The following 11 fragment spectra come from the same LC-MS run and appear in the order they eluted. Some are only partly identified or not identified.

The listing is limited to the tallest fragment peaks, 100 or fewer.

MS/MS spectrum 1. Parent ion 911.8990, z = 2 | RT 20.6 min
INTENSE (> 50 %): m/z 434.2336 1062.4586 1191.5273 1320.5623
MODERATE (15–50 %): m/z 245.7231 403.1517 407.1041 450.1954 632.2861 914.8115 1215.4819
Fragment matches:
1062.4586	y(10)
1320.5623	y(12)
434.2336	y(4)
1191.5273	y(11)
632.2861	b(6)
Possible sequences:
1. STGEKEEGETPEDTGTR [probable]
Formula: C71H115N21O35
Share of listed intensity explained: 60%
Backbone bonds with an ion: 4 of 16
Order not fixed by the main ion series: S1-K5, G8-D13, T14-R17

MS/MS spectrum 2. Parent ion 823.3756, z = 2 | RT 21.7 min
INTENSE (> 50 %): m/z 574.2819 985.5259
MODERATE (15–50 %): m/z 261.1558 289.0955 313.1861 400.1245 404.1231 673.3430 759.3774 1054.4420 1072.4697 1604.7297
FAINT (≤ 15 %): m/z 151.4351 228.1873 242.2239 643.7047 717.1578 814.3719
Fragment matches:
574.2819	y(5)
985.5259	y(9)
261.1558	y(2)
313.1861	internal PSK
1072.4697	b(9)
404.1231	internal C[Carbamidomethyl]QD
1054.4420	b(9)-H2O
400.1245	b(3)-H2O
673.3430	y(6)
289.0955	internal QC[Carbamidomethyl]
814.3719	precursor-H2O++
Possible sequences:
1. EQC[Carbamidomethyl]QDPSKVPSENK [probable]
Formula: C66H108N20O27S
Share of listed intensity explained: 80%
Backbone bonds with an ion: 4 of 13
Order not fixed by the main ion series: E1-D5, P6-K8, P10-E12, N13-K14

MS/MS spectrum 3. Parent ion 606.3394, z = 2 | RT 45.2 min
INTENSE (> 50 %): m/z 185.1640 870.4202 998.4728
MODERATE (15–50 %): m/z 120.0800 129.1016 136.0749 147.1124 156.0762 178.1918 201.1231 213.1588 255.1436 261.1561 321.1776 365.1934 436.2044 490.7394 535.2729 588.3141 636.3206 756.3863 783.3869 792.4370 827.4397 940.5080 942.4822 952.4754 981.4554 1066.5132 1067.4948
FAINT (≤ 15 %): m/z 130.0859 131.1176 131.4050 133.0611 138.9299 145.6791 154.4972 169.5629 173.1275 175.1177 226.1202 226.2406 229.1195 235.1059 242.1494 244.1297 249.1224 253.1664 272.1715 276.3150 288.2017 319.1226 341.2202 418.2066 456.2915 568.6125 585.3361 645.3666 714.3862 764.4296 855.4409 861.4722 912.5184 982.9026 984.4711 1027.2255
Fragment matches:
756.3863	b(6)
255.1436	y(2)-NH3
827.4397	b(7)
942.4822	y(8)
940.5080	b(8)
456.2915	y(4)
912.5184	a(8)
175.1177	y(1)
272.1715	y(2)
253.1664	b(2)-NH3
714.3862	y(6)
585.3361	y(5)
Possible sequences:
1. IRDIEEAIPR [probable]
Formula: C52H90N16O17
Share of listed intensity explained: 15%
Backbone bonds with an ion: 7 of 9
Order not fixed by the main ion series: I1-R2, D3-I4
Probably mixed in: VLQSFTVDSSK, charge 2, m/z 605.82; its peaks: y(1) 147.1124, b(2) 213.1588, y(3) 321.1776, b(3) 341.2202, y(4) 436.2044, y(5) 535.2729, y(6) 636.3206, y(7) 783.3869, y(8) 870.4202, y(9) 998.4728

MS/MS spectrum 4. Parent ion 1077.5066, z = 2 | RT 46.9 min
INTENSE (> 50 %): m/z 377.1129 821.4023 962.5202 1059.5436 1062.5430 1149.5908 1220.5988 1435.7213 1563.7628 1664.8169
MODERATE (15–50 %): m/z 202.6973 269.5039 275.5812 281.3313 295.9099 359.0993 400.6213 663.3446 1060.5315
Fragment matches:
1435.7213	y(15)
1149.5908	y(12)
1664.8169	y(17)
1563.7628	y(16)
377.1129	b(3)
1220.5988	y(13)
821.4023	y(9)
1062.5430	y(11)
359.0993	b(3)-H2O
663.3446	y(7)
Possible sequences:
1. C[Carbamidomethyl]SELTQSQASLQSASSVGSAR [probable]
Formula: C84H144N28O36S
Share of listed intensity explained: 59%
Backbone bonds with an ion: 9 of 20
Order not fixed by the main ion series: C1-E3, S7-Q8, L11-Q12, S13-A14, S15-R21

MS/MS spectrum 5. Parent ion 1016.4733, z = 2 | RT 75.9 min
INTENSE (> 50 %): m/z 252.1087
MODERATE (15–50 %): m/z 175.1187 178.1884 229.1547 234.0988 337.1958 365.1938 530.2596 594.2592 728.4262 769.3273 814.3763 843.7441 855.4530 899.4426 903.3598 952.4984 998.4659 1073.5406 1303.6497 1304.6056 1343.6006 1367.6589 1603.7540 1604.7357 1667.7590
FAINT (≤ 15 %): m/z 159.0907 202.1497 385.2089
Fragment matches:
252.1087	b(3)
1603.7540	y(14)-CH4SO
365.1938	b(4)
1667.7590	y(14)
728.4262	y(6)
1303.6497	y(11)-CH4SO
229.1547	y(2)
1367.6589	y(11)
1073.5406	y(9)
234.0988	b(3)-H2O
594.2592	b(6)
337.1958	a(4)
Possible sequences:
1. GGHINDAFM[Oxidation]TEDERLTPL [probable]
Formula: C86H134N24O31S
Share of listed intensity explained: 51%
Backbone bonds with an ion: 7 of 17
Order not fixed by the main ion series: G1-H3, N5-D6, F8-M9, T10-D12, E13-T16, P17-L18

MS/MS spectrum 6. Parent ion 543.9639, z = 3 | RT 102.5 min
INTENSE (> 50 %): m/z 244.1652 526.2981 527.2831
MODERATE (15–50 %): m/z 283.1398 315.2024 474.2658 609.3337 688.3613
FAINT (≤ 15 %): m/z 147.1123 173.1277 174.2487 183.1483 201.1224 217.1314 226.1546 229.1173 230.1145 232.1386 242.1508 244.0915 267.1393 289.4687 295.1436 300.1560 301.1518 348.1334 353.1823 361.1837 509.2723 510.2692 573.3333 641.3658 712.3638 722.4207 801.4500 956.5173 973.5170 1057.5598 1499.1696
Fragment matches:
688.3613	y(6)
474.2658	y(4)
801.4500	y(7)
573.3333	y(5)
1057.5598	b(10)
361.1837	y(3)
712.3638	b(7)-H2O
232.1386	y(2)
Possible sequences:
1. EKGNSLTVLDVLEGR [probable]
Formula: C69H120N20O25
Share of listed intensity explained: 19%
Backbone bonds with an ion: 6 of 14
Order not fixed by the main ion series: E1-V8, G14-R15

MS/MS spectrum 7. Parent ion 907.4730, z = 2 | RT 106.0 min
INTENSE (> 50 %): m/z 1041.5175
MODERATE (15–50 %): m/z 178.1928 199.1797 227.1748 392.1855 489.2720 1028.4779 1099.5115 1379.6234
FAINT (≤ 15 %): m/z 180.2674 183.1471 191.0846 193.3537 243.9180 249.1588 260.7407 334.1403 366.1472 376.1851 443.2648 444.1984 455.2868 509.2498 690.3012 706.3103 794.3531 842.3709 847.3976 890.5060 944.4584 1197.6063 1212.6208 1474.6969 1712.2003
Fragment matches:
199.1797	a(2)
227.1748	b(2)
1028.4779	y(9)
1099.5115	y(10)
489.2720	internal IIDF
376.1851	internal IDF
842.3709	y(7)
1474.6969	y(13)
455.2868	b(4)
Possible sequences:
1. LIIDFLASVHNTDNNK [probable]
Formula: C80H128N22O26
Share of listed intensity explained: 31%
Backbone bonds with an ion: 6 of 15
Order not fixed by the main ion series: F5-L6, S8-V9, H10-K16

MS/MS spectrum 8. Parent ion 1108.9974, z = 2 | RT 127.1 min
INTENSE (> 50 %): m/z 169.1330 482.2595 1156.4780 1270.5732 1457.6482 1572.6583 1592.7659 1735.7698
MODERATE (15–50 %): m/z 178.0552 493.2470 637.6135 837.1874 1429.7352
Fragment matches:
1156.4780	y(10)
1572.6583	y(14)
1735.7698	y(15)
1457.6482	y(13)
482.2595	b(5)
Possible sequences:
1. LGDPVYDSTITESMDDMLSK [possible]

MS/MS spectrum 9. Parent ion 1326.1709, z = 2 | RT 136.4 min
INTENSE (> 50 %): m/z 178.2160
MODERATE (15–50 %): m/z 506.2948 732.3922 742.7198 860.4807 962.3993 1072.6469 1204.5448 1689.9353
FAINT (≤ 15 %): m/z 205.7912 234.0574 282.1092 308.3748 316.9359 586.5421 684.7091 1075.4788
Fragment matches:
732.3922	y(6)
506.2948	y(4)
1689.9353	y(14)
1204.5448	b(10)
860.4807	y(7)
1072.6469	y(9)
962.3993	b(8)
1075.4788	b(9)
Possible sequences:
1. GDNVYEFHLEFLDLVKPEPVYK [probable]
Formula: C126H183N27O36
Share of listed intensity explained: 46%
Backbone bonds with an ion: 7 of 21
Order not fixed by the main ion series: G1-H8, F11-D13, L14-V15, P17-E18, P19-K22

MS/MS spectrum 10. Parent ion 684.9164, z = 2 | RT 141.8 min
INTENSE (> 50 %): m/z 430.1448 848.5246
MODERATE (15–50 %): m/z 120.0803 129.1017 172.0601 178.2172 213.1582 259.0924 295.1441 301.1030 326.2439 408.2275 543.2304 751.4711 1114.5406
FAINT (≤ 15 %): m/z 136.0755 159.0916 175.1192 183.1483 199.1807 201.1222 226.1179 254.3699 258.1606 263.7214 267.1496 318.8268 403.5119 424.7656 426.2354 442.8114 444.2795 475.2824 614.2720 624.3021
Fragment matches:
848.5246	y(8)
295.1441	b(2)
408.2275	b(3)
751.4711	y(7)
120.0803	F immonium
129.1017	y(1)-H2O
267.1496	a(2)
424.7656	y(8)++
444.2795	y(4)
Possible sequences:
1. FFLLPPPLPSLK [probable]
Formula: C71H109N13O14
Share of listed intensity explained: 32%
Backbone bonds with an ion: 5 of 11
Order not fixed by the main ion series: P6-L8, P9-K12

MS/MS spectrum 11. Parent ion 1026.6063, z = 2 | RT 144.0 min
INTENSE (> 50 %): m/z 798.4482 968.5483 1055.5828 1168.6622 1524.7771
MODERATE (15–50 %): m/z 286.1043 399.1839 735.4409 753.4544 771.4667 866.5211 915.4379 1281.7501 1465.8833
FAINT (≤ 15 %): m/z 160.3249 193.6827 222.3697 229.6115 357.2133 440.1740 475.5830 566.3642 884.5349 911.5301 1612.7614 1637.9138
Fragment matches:
798.4482	y(7)
968.5483	y(9)
1055.5828	y(10)
1168.6622	y(11)
1281.7501	y(12)
753.4544	b(8)-H2O
1465.8833	y(14)
771.4667	b(8)
866.5211	b(9)-H2O
357.2133	internal LTAA
911.5301	y(8)
884.5349	b(9)
Possible sequences:
1. TTVLTAALLLSGIPAEVINR [probable]
Formula: C92H162N24O28
Share of listed intensity explained: 59%
Backbone bonds with an ion: 7 of 19
Order not fixed by the main ion series: T1-A6, A7-L8, P14-R20

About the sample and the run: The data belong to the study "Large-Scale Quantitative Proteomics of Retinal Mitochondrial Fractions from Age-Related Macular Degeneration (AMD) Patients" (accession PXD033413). The biological source of the sample is Homo sapiens. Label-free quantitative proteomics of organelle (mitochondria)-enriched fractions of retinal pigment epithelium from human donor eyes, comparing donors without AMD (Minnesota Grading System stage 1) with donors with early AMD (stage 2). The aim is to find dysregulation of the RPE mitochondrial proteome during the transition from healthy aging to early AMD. The protein sample was treated with trypsin for digestion. Recorded on Orbitrap Fusion Lumos.